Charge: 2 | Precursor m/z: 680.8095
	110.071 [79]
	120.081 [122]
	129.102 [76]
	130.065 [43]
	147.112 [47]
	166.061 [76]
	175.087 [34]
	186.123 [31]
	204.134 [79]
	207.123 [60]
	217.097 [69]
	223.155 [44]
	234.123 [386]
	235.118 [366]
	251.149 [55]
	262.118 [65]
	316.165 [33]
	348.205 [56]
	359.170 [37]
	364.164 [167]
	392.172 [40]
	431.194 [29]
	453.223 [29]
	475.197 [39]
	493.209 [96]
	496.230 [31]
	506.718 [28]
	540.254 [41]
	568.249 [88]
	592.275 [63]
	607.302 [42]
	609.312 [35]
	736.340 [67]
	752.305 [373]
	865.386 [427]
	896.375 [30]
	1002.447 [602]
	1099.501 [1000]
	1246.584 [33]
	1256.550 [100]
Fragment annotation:
147.11 → y1 +K
204.13 → y2 +G
364.16 → y3 +C(+57.02)
493.21 → y4 +E
592.28 → y5 +V
752.31 → y6 +C(+57.02)
865.39 → y7 +I
1002.45 → y8 +H
1099.50 → y9 +P
262.12 → b2 +NF
359.17 → b3 +P
496.23 → b4 +H
609.31 → b5 +I
129.10 → y1-18
186.12 → y2-18
475.20 → y4-18
234.12 → a2
207.12 → int. PH-28
223.16 → int. HI-28
235.12 → int. PH
251.15 → int. HI
348.21 → int. PHI
607.30 → int. PHIC(+57.02)V
736.34 → int. PHIC(+57.02)VE
110.07 → imm H
120.08 → imm F
Proposed peptide: NFPHIC(+57.02)VEC(+57.02)GK
Confidence: 0.99
Close rivals: none in contention
Modified residues: carbamidomethylation on C6 and carbamidomethylation on C9; Calculated mass: 1359.6064 Da; Matched intensity: 87%; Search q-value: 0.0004

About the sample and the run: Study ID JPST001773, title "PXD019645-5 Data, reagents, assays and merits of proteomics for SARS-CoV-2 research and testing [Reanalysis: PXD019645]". The protease used was trypsin. Mass spectrometer used: Orbitrap Fusion Lumos.